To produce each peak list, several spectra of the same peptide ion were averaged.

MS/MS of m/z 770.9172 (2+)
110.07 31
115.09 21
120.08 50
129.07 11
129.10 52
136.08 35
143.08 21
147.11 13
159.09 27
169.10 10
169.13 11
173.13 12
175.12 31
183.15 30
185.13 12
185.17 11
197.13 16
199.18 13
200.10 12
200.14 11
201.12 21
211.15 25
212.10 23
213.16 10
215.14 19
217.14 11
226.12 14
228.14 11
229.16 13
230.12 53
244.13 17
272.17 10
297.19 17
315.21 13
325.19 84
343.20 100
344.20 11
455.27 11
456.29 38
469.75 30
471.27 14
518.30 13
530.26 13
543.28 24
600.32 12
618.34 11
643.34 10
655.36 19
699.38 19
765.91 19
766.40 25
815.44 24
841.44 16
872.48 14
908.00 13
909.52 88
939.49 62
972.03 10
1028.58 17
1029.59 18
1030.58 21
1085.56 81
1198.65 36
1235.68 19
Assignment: (carb)-VSLLFPWHTLER (very high)
Monoisotopic mass: 1539.8198 Da
Bonds covered: 9 of 11
Taxon: Escherichia coli
Peak assignments: 110.07 = Imm-H | 115.09 = a1 | 120.08 = Imm-F | 143.08 = b1 | 159.09 = Imm-W | 173.13 = internal-SL-CO | 175.12 = y1 | 197.13 = internal-TL-H2O | 201.12 = internal-SL | 212.10 = b2-H2O | 215.14 = internal-TL | 230.12 = b2 | 315.21 = a3 | 325.19 = b3-H2O | 343.20 = b3 | 344.20 = b3 isotope | 456.29 = b4 | 469.75 = y7++ | 518.30 = y4 | 543.28 = y8++ | 655.36 = y5 | 841.44 = y6 | 1085.56 = y8 | 1198.65 = y9

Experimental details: Organism: Escherichia coli. Fragmentation by HCD.